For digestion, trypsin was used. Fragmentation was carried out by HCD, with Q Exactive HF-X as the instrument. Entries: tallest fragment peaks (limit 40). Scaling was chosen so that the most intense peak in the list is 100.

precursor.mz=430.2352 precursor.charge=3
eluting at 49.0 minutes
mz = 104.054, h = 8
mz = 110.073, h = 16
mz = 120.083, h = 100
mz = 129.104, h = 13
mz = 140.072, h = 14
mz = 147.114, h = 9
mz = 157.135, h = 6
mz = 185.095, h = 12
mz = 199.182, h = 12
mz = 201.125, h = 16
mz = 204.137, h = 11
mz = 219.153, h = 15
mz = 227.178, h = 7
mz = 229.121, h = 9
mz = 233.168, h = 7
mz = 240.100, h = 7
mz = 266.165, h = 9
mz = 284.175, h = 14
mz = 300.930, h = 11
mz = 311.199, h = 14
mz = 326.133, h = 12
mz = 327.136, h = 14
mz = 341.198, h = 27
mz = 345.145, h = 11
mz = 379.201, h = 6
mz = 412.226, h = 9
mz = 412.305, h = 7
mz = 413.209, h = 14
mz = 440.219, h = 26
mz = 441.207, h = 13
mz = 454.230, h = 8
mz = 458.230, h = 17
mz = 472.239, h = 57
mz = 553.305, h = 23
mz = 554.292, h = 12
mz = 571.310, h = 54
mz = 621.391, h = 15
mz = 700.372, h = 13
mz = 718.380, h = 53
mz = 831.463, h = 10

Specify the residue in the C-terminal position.
Lysine, K.

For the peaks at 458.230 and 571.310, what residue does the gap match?
Gap: 113.080 | Match: leucine or isoleucine (L/I) | Residue mass: 113.084

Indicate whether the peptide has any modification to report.
No, there is none to report.

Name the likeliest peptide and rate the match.
QTDLIFVMGHK - 99%

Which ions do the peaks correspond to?
- imm(M), 104.054
- imm(H), 110.073
- imm(F), 120.083
- y1-H2O, 129.104
- y1, 147.114
- int(LI-CO), 199.182
- int(DL-CO), 201.125
- int(LI), 227.178
- int(DL), 229.121
- y2-H2O, 266.165
- y2, 284.175
- int(MGH), 326.133
- b3-H2O, 327.136
- y3, 341.198
- b3, 345.145
- b4-H2O, 440.219
- b4-NH3, 441.207
- y4-H2O, 454.230
- b4, 458.230
- y4, 472.239
- b5-H2O, 553.305
- b5-NH3, 554.292
- b5, 571.310
- b6-H2O, 700.372
- b6, 718.380
- y7, 831.463

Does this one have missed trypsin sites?
The peptide contains none.

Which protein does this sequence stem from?
Cyclic-di-AMP phosphodiesterase (RAK27_13895, A0AAW9K1N6, Carnobacterium maltaromaticum), residues 347 to 357.